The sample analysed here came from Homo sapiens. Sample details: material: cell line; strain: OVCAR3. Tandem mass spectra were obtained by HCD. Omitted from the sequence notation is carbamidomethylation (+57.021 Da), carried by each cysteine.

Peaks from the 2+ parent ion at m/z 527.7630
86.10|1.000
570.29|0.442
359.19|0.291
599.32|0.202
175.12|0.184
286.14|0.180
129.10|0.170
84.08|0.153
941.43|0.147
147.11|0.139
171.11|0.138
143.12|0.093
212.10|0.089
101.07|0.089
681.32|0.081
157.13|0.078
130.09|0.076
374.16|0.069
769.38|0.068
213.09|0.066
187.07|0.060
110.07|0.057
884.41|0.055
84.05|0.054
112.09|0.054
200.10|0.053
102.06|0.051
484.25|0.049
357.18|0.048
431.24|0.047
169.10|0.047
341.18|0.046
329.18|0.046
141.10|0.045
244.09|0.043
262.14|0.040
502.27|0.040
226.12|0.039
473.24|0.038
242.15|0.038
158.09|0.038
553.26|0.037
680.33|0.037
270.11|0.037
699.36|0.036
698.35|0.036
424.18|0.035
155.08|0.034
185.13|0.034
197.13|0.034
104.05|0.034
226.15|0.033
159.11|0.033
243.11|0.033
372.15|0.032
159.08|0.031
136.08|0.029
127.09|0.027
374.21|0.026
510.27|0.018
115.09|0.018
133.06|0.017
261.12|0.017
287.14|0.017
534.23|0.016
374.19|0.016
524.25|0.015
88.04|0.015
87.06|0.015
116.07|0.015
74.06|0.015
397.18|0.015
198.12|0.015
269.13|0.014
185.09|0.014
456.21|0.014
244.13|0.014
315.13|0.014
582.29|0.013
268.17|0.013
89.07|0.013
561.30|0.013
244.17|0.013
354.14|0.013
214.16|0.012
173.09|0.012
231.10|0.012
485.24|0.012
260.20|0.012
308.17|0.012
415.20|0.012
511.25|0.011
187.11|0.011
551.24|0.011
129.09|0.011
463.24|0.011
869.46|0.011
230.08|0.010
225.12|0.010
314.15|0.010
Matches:
1. LGDAQPNPDK	almost certain
Monoisotopic mass: 1053.5091 Da | Error: +2.2 ppm | Matched intensity: 69% | Protein match: Sodium-dependent phosphate transport protein 2B (SLC34A2, O95436) | Position in protein: 7-16 | Neutral mass: 1053.511 Da | Stretches of unproven order: none
Fragment ions: 84.05 -> immonium Q-NH3; 84.08 -> immonium K-NH3; 86.10 -> immonium L/I; 87.06 -> immonium N; 88.04 -> immonium D; 101.07 -> immonium Q; 129.10 -> y1-H2O+; 130.09 -> y1-NH3+; 143.12 -> a2+; 147.11 -> y1+; 159.08 -> internal DA-CO; 171.11 -> b2+; 185.09 -> internal PD-CO; 187.07 -> internal DA; 198.12 -> internal QP-CO; 200.10 -> internal AQ; 212.10 -> internal PN; 213.09 -> internal PD; 226.12 -> internal QP; 244.09 -> internal GDA; 244.13 -> y2-H2O+; 262.14 -> y2+; 286.14 -> b3+; 315.13 -> internal DAQ; 329.18 -> a4+; 341.18 -> y3-H2O+; 357.18 -> b4+; 359.19 -> y3+; 372.15 -> internal GDAQ; 424.18 -> internal PNPD; 456.21 -> y4-NH3+; 473.24 -> y4+; 485.24 -> b5+; 553.26 -> y5-NH3+; 570.29 -> y5+; 582.29 -> b6+; 680.33 -> y6-H2O+; 681.32 -> y6-NH3+; 698.35 -> y6+; 769.38 -> y7+; 884.41 -> y8+; 941.43 -> y9+